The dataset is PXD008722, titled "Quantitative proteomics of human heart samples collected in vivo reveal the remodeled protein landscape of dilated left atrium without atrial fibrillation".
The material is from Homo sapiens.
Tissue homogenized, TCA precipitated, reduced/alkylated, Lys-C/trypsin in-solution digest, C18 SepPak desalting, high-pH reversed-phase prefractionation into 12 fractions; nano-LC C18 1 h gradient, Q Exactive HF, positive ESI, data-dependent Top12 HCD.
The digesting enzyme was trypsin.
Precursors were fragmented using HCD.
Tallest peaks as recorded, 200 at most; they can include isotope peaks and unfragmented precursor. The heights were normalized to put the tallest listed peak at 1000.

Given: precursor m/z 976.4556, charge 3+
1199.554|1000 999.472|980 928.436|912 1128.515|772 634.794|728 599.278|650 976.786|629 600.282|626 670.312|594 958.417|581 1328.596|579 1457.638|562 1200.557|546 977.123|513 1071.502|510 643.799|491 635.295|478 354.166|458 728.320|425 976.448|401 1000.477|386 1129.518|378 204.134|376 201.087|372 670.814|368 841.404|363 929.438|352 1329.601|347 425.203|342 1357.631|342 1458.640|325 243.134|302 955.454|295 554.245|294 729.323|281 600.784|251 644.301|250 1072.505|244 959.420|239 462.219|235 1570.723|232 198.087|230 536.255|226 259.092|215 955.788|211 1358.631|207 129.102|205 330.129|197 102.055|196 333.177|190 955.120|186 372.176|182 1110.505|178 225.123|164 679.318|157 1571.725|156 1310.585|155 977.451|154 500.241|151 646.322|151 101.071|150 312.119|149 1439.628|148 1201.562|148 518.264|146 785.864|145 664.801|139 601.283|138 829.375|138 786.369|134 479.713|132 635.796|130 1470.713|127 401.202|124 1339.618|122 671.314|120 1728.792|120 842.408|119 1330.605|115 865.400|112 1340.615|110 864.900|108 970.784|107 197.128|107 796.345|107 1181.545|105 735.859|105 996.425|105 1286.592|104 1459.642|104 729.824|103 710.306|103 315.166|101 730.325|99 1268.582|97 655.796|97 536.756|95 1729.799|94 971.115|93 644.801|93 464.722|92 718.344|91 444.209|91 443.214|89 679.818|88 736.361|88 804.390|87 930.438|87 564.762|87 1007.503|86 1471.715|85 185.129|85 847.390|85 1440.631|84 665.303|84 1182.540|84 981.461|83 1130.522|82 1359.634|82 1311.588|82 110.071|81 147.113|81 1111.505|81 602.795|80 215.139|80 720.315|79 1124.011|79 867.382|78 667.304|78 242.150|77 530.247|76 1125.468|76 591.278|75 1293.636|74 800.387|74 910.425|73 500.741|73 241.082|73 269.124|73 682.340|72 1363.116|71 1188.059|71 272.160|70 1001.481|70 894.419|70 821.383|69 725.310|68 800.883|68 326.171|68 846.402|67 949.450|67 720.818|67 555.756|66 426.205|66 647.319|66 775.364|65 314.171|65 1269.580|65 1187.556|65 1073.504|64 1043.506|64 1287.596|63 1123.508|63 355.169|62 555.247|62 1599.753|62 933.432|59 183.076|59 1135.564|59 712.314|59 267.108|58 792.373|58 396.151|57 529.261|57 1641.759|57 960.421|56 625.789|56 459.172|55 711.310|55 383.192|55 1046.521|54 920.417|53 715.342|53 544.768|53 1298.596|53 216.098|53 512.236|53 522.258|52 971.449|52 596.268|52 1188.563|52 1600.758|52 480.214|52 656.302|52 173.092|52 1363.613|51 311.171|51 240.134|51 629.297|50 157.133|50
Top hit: [Gln->pyro-Glu]-QLEAEKM[Oxidation]ELQSALEEAEASLEHEEGK - 0.99
PTMs: cyclisation to pyroglutamate on the N-terminus and oxidation on M7; Calculated monoisotopic mass: 2926.3390 Da; Precursor mass error: +2.0 ppm; Species: Homo sapiens; Residues whose order the peaks leave open: Q1-L2
Marked peaks: imm. Q (101.071), imm. E (102.055), imm. H (110.071), y1-H2O (129.102), y1 (147.113), int. AL-CO (157.133), int. EA-CO (173.092), int. EA-H2O (183.076), int. AL (185.129), a2 (197.128), int. QS-H2O (198.087), int. EA (201.087), y2 (204.134), int. LE-CO (215.139), int. QS (216.098), b2 (225.123), int. EE-H2O (241.082), int. LQ (242.150), int. LE (243.134), int. EE (259.092), int. EH (267.108), int. SAL (272.160), int. EAE-H2O (312.119), int. LEA (314.171), y3-H2O (315.166), a3 (326.171), int. EAE (330.129), y3 (333.177), b3 (354.166), b3 M+1 (355.169), int. LEE (372.176), int. EHE (396.151), int. SALE (401.202), b4 (425.203), b4 M+1 (426.205), int. LEAE (443.214), y4-H2O (444.209), int. EEAE (459.172), y4 (462.219), y8^2+ (464.722), b8^2+ (479.713), b8^2+ M+1 (480.214), y9^2+ (500.241), y9^2+ M+1 (500.741), int. KM[Oxidation]EL (518.264), b9^2+ (536.255), b9^2+ M+1 (536.756), b5 (554.245), b5 M+1 (555.247), y10-H2O^2+ (555.756), y10^2+ (564.762), b10-H2O^2+ (591.278), y5 (599.278), b11-H2O^2+ (634.794), b11-H2O^2+ M+1 (635.295), b11-H2O^2+ M+2 (635.796), b11^2+ (643.799), b11^2+ M+1 (644.301), b11^2+ M+2 (644.801), y12-H2O^2+ (655.796), y12-H2O^2+ M+1 (656.302), y12^2+ (664.801), y12^2+ M+1 (665.303), b12-H2O^2+ (670.312), b12-H2O^2+ M+1 (670.814), b12-H2O^2+ M+2 (671.314), b12^2+ (679.318), b12^2+ M+1 (679.818), b6 (682.340), y6-H2O (710.306), y6-H2O M+1 (711.310), y13-H2O^2+ (720.315), y13-H2O^2+ M+1 (720.818), y6 (728.320), y6 M+1 (729.323), y6 M+2 (730.325), b13^2+ (735.859), b13^2+ M+1 (736.361), y14^2+ (785.864), y14^2+ M+1 (786.369), b14^2+ (800.387), b14^2+ M+1 (800.883), y15^2+ (821.383), b7 (829.375), y7 (841.404), y7 M+1 (842.408), b15^2+ (864.900), b15^2+ M+1 (865.400), b8-CH4SO (894.419), y8-H2O (910.425), y17-NH3^2+ (920.417), y8 (928.436), y8 M+1 (929.438), y8 M+2 (930.438), precursor-CH4SO^3+ (955.120), precursor-CH4SO^3+ M+1 (955.454), precursor-CH4SO^3+ M+2 (955.788), b8 (958.417), b8 M+1 (959.420), b8 M+2 (960.421), precursor-NH3^3+ (970.784), precursor-NH3^3+ M+1 (971.115), precursor-NH3^3+ M+2 (971.449), precursor^3+ (976.448), precursor^3+ M+1 (976.786), precursor^3+ M+2 (977.123), precursor^3+ M+3 (977.451), y9-H2O (981.461), y9 (999.472), y9 M+1 (1000.477), y9 M+2 (1001.481), b9-CH4SO (1007.503), a9 (1043.506), b9 (1071.502), b9 M+1 (1072.505), b9 M+2 (1073.504), y10-H2O (1110.505), y10-H2O M+1 (1111.505), y20^2+ (1123.508), y20^2+ M+1 (1124.011), y10 (1128.515), y10 M+1 (1129.518), y10 M+2 (1130.522), b10-CH4SO (1135.564), b10-H2O (1181.545), b10-H2O M+1 (1182.540), y21^2+ (1187.556), y21^2+ M+1 (1188.059), y21^2+ M+2 (1188.563), b10 (1199.554), b10 M+1 (1200.557), b10 M+2 (1201.562), b11-H2O (1268.582), b11-H2O M+1 (1269.580), b11 (1286.592), b11 M+1 (1287.596), b12-CH4SO (1293.636), y12-H2O (1310.585), y12-H2O M+1 (1311.588), y12 (1328.596), y12 M+1 (1329.601), y12 M+2 (1330.605), b12-H2O (1339.618), b12-H2O M+1 (1340.615), b12 (1357.631), b12 M+1 (1358.631), b12 M+2 (1359.634), y13-H2O (1439.628), y13-H2O M+1 (1440.631), y13 (1457.638), y13 M+1 (1458.640), y13 M+2 (1459.642), b13 (1470.713), b13 M+1 (1471.715), y14 (1570.723), y14 M+1 (1571.725), b14 (1599.753), b14 M+1 (1600.758), y15 (1641.759), b15 (1728.792), b15 M+1 (1729.799)